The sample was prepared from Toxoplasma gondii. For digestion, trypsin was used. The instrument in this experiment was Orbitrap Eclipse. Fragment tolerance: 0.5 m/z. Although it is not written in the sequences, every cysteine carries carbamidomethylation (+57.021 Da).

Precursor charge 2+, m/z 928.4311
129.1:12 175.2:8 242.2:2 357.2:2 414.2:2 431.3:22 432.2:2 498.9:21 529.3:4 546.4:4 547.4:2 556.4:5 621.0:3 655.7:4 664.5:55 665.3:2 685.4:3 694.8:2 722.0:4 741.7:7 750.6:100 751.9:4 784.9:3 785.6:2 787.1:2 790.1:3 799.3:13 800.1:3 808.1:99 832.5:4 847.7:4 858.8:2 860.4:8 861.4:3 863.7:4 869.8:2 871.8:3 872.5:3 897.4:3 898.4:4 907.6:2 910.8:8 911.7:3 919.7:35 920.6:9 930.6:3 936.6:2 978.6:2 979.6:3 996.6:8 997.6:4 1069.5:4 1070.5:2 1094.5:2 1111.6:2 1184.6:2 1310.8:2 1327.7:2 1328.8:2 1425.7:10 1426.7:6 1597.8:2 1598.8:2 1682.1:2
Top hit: IKN(deam)GDSEDFFRDQQR
Confidence in the match: 99%
Precursor error: -1.1 ppm | Bonds covered: 10 of 14 | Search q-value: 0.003 | Source protein: Uncharacterized protein (TGME49_266630, A0A125YLZ6) | Location: 199-213 | Observed mass: 1854.848 Da
Peak assignments:
| m/z | ion |
|---|---|
| 175.2 | y1 |
| 242.2 | b2 |
| 357.2 | b3 |
| 431.3 | y3 |
| 432.2 | y3 13C |
| 498.9 | y7^2 |
| 546.4 | y4 |
| 556.4 | y8^2 |
| 621.0 | y9^2 |
| 664.5 | y10^2 |
| 685.4 | y5-NH3 |
| 722.0 | y11^2 |
| 750.6 | y12^2 |
| 799.3 | y13-H2O^2 or y13-NH3^2 |
| 808.1 | y13^2 |
| 860.4 | b8 |
| 861.4 | b8 13C |
| 919.7 | prec-H2O^2 |
| 978.6 | y7-H2O |
| 996.6 | y7 |
| 997.6 | y7 13C |
| 1094.5 | y8-NH3 |
| 1111.6 | y8 |
| 1327.7 | y10 |
| 1328.8 | y10 13C |
| 1425.7 | b12 |
| 1426.7 | b12 13C |